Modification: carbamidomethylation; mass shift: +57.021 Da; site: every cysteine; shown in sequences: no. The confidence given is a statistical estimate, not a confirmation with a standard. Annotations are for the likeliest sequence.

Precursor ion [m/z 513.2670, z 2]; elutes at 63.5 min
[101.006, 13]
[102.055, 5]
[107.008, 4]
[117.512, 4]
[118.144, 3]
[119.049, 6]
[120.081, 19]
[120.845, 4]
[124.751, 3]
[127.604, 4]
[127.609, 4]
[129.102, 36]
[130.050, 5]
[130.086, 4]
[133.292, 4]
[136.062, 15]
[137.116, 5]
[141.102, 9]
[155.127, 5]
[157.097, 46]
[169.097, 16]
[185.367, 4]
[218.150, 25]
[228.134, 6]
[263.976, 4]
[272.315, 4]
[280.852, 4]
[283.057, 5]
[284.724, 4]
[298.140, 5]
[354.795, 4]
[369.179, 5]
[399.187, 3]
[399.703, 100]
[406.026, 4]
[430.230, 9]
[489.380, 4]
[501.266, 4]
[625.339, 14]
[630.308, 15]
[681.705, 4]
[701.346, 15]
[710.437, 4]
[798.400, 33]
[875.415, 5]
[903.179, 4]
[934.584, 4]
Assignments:
399.703,y8²⁺
157.097,b1
129.102,a1
798.400,y8
218.150,y2
169.097,internal AP
630.308,y6
701.346,y7
141.102,internal AP-CO
430.230,y4
228.134,b2
369.179,internal APAE
102.055,E immonium
298.140,internal PAE
501.266,y5
130.086,y1-NH3
Best match: (carb)-IAPAEAPDAK (very high, 99%)
Modified residues: carbamylation on the N-terminus
Elemental formula: C44H72N12O16
Calculated monoisotopic mass: 1024.5189 Da
Precursor mass error: +0.5 ppm
Matched intensity: 66%
Cleavages seen: 7 of 9
Protein match: Insulin-like growth factor 2 mRNA-binding protein 3 (IGF2BP3, O00425)
Protein positions: 441-450
Species: Homo sapiens
Residues whose order the peaks leave open: P7-D8, A9-K10

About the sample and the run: The biological source of the sample is Homo sapiens. Sample conditions: material: cells; strain: 143B.TK- and its rho0 derivative (mixed); method: SILAC labelling, Q Exactive; silac mix: rho0 cells versus parental 143B.TK- cells. Cleaved with trypsin. Fragmented by HCD.